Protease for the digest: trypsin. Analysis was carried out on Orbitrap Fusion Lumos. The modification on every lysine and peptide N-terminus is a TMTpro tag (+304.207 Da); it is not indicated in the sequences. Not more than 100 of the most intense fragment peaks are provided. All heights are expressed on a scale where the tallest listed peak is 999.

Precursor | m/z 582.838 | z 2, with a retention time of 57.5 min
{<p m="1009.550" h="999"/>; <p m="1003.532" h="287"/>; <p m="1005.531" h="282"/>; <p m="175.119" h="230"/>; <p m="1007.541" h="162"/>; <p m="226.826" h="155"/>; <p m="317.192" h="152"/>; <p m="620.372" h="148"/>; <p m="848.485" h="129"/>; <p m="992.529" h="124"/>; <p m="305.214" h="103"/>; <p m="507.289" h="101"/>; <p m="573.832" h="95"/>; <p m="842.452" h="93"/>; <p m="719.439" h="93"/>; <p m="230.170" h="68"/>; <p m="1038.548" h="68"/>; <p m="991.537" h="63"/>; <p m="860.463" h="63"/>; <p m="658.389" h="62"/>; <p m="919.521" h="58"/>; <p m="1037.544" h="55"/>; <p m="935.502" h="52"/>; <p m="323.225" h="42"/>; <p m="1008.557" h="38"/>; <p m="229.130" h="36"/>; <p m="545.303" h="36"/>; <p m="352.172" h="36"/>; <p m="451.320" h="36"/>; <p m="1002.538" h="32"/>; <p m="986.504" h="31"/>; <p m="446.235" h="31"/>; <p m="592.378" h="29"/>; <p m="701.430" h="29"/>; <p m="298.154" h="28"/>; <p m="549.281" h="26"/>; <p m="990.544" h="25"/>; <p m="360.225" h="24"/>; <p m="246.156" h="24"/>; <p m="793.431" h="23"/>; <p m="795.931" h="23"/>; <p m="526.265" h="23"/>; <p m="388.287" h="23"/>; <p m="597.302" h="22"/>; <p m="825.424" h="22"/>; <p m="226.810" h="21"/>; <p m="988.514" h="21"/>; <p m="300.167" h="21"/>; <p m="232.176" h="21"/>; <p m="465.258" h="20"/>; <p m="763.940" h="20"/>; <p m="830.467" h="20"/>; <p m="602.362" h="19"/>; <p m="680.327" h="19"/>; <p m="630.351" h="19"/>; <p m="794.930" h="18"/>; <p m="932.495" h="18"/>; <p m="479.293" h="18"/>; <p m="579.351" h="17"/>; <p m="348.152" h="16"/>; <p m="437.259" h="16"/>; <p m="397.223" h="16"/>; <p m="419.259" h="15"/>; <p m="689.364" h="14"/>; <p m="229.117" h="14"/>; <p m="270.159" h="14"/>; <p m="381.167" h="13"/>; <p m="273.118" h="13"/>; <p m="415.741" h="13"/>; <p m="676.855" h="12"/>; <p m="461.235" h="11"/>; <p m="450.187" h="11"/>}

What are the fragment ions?
175.12 y1 | 229.13 y2-NH3 | 246.16 y2 | 300.17 y3-NH3 | 305.21 tag ion | 317.19 y3 | 446.24 y4 | 479.29 a1 | 507.29 b1 | 545.30 y5 | 573.83 parent-H2O^2 | 592.38 a2 | 602.36 b2-H2O | 620.37 b2 | 658.39 y6 | 701.43 b3-H2O | 719.44 b3 | 830.47 b4-H2O | 848.49 b4 | 919.52 b5

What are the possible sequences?
W[+15.9949]IVEAAR 90%

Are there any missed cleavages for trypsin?
No missed sites.

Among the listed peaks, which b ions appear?
b1, b2, b3, b4 and b5.

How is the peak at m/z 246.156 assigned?
The signal at m/z 246.156 is annotated y2: the last 2 residues (AR), charge 1+.